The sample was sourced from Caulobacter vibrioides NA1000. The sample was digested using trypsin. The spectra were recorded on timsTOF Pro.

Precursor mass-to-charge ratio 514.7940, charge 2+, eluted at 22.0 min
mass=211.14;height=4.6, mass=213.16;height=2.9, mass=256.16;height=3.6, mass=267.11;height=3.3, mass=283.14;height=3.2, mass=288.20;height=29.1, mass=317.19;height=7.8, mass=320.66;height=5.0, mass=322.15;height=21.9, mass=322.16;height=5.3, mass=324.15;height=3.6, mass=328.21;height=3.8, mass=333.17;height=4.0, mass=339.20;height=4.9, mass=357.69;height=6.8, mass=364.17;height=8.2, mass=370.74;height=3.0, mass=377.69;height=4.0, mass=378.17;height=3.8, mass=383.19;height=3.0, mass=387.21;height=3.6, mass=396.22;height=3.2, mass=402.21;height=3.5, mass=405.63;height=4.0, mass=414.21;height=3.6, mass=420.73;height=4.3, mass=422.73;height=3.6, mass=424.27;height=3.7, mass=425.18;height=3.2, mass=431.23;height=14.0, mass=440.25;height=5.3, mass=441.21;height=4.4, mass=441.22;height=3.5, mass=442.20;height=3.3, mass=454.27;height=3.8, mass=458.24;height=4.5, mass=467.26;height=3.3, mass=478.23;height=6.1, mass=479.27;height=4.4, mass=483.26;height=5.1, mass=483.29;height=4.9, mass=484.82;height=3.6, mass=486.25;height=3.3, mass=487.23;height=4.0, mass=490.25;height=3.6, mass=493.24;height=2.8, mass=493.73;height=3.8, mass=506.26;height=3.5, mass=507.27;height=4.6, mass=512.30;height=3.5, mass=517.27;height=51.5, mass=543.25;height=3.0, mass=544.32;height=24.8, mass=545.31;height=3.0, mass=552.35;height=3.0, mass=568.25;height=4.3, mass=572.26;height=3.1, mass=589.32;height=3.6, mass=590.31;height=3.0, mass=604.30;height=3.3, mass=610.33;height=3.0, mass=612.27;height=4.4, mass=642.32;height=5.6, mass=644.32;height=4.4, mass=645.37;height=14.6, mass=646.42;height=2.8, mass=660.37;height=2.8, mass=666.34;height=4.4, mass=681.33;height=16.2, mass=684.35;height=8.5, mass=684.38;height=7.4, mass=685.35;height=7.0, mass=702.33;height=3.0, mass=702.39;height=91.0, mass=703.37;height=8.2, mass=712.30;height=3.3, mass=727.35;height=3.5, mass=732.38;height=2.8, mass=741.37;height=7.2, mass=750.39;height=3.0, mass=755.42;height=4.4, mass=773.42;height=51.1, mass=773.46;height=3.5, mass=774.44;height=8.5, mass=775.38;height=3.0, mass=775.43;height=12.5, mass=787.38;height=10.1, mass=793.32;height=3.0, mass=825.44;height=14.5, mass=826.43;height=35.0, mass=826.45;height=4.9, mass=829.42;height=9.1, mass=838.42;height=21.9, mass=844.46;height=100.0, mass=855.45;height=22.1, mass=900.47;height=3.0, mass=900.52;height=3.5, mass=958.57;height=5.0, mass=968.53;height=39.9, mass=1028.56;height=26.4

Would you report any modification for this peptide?
No.

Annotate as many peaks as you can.
317.19  y(3) +AAR
431.23  y(4) +N
544.32  y(5) +I
645.37  y(6) +T
702.39  y(7) +G
773.42  y(8) +A
387.21  y(8)²⁺
844.46  y(9) +A
422.73  y(9)²⁺
479.27  y(10)²⁺ +L
256.16  b(3) +ALA
414.21  y(4)-NH3
684.38  y(7)-H2O
755.42  y(8)-H2O
826.45  y(9)-H2O
467.26  b(6)-H2O

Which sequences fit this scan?
ALAAGTINAAR, 0.99

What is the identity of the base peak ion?
m/z 844.46 is identified as y(9), representing the last 9 residues (AAGTINAAR), charge 1+.

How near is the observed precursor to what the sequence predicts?
A theoretical m/z of 514.7960 puts the error at -3.9 ppm.